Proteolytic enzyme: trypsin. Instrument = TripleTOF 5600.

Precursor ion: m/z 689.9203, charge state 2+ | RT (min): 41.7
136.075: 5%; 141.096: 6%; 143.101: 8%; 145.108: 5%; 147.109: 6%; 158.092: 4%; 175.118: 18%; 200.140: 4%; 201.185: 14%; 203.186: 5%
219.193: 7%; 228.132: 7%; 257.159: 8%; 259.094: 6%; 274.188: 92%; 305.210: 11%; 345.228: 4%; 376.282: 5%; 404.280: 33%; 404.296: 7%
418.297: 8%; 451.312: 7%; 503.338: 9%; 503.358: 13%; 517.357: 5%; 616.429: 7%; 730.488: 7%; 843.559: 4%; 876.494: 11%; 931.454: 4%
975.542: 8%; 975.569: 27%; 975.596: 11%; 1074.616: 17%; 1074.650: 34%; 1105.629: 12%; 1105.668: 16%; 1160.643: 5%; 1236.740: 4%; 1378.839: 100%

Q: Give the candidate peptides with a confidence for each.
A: [iTRAQ8plex]-VVINIFDVR
Probability correct: 99%

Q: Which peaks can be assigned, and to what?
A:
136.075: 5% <unassigned>; 141.096: 6% <unassigned>; 143.101: 8% <unassigned>; 145.108: 5% <unassigned>; 147.109: 6% <unassigned>; 158.092: 4% <y1-17>; 175.118: 18% <y1>; 200.140: 4% <IN-28 internal>; 201.185: 14% <unassigned>; 203.186: 5% <unassigned>
219.193: 7% <unassigned>; 228.132: 7% <IN internal>; 257.159: 8% <y2-17>; 259.094: 6% <unassigned>; 274.188: 92% <y2>; 305.210: 11% <unassigned>; 345.228: 4% <unassigned>; 376.282: 5% <a1>; 404.280: 33% <b1>; 404.296: 7% <unassigned>
418.297: 8% <unassigned>; 451.312: 7% <unassigned>; 503.338: 9% <unassigned>; 503.358: 13% <b2>; 517.357: 5% <unassigned>; 616.429: 7% <b3>; 730.488: 7% <b4>; 843.559: 4% <b5>; 876.494: 11% <y7>; 931.454: 4% <unassigned>
975.542: 8% <unassigned>; 975.569: 27% <y8>; 975.596: 11% <unassigned>; 1074.616: 17% <unassigned>; 1074.650: 34% <unassigned>; 1105.629: 12% <unassigned>; 1105.668: 16% <b7>; 1160.643: 5% <unassigned>; 1236.740: 4% <unassigned>; 1378.839: 100% <p>